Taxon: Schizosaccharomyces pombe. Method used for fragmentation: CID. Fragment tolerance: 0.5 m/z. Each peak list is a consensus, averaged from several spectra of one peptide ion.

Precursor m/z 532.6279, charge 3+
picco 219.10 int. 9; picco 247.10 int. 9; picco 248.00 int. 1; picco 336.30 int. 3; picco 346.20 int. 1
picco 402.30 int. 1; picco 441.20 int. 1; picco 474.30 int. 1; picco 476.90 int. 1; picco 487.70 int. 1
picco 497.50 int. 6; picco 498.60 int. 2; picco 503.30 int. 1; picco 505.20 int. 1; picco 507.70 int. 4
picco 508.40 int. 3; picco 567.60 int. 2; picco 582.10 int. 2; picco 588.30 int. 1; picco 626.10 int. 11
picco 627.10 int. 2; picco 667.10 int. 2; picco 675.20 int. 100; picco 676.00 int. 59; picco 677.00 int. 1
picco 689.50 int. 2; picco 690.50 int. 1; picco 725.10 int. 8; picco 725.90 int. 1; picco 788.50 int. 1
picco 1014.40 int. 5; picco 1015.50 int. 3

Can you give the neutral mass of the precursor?
Using (m/z − 1.00728) × 3, the mass is 1594.862 Da.

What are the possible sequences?
FVVVHPEVTNWLR (prob. 99%)

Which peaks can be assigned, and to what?
y8 (1014.40) | y8 2+ (507.70) | y10 2+ (626.10) | y11 2+ (675.20) | y12 2+ (725.10) | b2 (247.10) | a2 (219.10) | y8 isotope (1015.50)

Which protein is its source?
Pre-mRNA-splicing factor cwf4 (cwf4, P87312), residues 197 to 209.

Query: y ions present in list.
y8, y10, y11 and y12.

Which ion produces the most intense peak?
That peak, m/z 675.20, is y11 2+: the last 11 residues (VVHPEVTNWLR), charge 2+.

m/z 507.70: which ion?
For m/z 507.70, the assignment is y8 2+: the last 8 residues (PEVTNWLR), charge 2+.